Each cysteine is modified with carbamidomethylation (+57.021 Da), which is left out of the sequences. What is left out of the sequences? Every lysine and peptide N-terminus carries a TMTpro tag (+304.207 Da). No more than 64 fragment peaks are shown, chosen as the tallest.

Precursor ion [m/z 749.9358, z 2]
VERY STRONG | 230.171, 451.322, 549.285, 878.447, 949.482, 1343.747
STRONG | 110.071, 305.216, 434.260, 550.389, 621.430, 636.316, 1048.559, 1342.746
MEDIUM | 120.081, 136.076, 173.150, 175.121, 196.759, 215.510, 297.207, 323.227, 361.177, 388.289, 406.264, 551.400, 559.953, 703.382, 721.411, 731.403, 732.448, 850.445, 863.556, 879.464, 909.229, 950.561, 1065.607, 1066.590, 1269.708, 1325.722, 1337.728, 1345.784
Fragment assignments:
ion	m/z
y1+	451.322
y2+	550.389
y3+	621.430
y5+	863.556
y7+	1065.607
b1+	434.260
b2+	549.285
b3+	636.316
b5+	878.447
b6+	949.482
b7+	1048.559
b4-H2O+	731.403
a1+	406.264
tag ion	305.216
Interpretation: EDSLEAVK
Certainty: 99%
Competing matches: -
PTMs: only the fixed ones
Elemental formula: C53[13C]14H113N11[15N]4O22
Precursor error: +2.3 ppm
Intensity explained: 58%
Bond coverage: 6 of 7
Source protein: CAP-Gly domain-containing linker protein 1 (Clip1, Q922J3)
Residues: 660-667
Order not fixed by the main ion series: L4-E5

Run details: Species sampled: Mus musculus. Experimental condition: material: medial prefrontal cortex. The proteins had been digested by trypsin. MS instrument: Orbitrap Fusion Lumos.